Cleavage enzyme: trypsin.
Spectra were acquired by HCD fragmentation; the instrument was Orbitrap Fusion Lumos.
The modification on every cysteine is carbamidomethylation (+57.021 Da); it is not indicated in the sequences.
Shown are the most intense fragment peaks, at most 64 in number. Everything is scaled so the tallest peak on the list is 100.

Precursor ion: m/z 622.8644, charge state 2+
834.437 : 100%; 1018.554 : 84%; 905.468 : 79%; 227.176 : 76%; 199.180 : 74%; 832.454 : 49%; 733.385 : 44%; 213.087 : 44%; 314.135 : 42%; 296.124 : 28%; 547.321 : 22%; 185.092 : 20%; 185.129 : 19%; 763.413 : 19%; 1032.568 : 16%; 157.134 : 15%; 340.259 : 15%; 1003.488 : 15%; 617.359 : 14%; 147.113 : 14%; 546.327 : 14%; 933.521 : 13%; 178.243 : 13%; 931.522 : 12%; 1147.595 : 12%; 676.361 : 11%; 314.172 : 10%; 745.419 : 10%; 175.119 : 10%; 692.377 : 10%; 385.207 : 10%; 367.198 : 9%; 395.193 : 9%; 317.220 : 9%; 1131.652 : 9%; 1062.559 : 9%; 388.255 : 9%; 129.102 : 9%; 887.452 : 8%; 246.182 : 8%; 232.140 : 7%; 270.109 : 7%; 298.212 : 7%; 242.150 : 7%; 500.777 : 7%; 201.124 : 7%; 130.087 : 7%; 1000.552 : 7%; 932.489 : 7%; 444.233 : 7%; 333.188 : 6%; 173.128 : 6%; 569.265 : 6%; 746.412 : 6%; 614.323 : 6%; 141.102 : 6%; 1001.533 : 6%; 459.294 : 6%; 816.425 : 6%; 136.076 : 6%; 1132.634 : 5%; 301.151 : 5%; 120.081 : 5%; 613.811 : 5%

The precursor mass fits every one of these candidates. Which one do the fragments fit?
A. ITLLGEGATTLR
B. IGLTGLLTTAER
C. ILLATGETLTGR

The answer is C, ILLATGETLTGR.

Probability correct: 99%
Peak assignments: 175.12 (y1); 199.18 (a2); 227.18 (b2); 232.14 (y2); 298.21 (internal LLA); 333.19 (y3); 340.26 (b3); 367.20 (y7^2); 444.23 (y9-H2O^2); 500.78 (y10-H2O^2); 547.32 (y5); 676.36 (y6); 733.39 (y7); 816.43 (y8-H2O); 834.44 (y8); 887.45 (y9-H2O); 905.47 (y9); 1000.55 (y10-H2O); 1001.53 (y10-NH3); 1018.55 (y10)
Likely interfering peptide: LAEVAAATMTLR [z=2] - 185.13 (b2); 314.17 (b3); 692.38 (y6); 763.41 (y7); 933.52 (y9); 1062.56 (y10)